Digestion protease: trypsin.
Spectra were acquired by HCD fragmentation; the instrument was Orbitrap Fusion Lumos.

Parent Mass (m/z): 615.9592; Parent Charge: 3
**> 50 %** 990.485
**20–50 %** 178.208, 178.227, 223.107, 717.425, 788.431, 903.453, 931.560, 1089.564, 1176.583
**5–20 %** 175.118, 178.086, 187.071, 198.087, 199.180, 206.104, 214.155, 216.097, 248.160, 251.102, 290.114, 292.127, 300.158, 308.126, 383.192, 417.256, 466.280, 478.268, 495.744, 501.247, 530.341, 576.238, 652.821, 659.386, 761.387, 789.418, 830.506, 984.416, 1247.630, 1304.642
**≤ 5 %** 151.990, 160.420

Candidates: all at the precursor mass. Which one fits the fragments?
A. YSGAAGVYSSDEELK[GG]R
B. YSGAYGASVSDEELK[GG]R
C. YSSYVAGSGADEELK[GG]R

Choose B, YSGAYGASVSDEELK[GG]R. In terms of matched b and y ions, the counts are 10 for A, 15 for B and 7 for C.

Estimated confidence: 99%
Labelled peaks:
  990.485 y7
  1176.583 y9
  903.453 y6
  788.431 y5
  223.107 a2
  1089.564 y8
  530.341 y3
  1304.642 y11
  175.118 y1
  659.386 y4
  290.114 b3-H2O
  1247.630 y10
  417.256 y2
  652.821 y11^2
  308.126 b3
  216.097 internal-SGA
  495.744 y7^2
  251.102 b2
  198.087 internal-SGA-H2O
  292.127 internal-GAY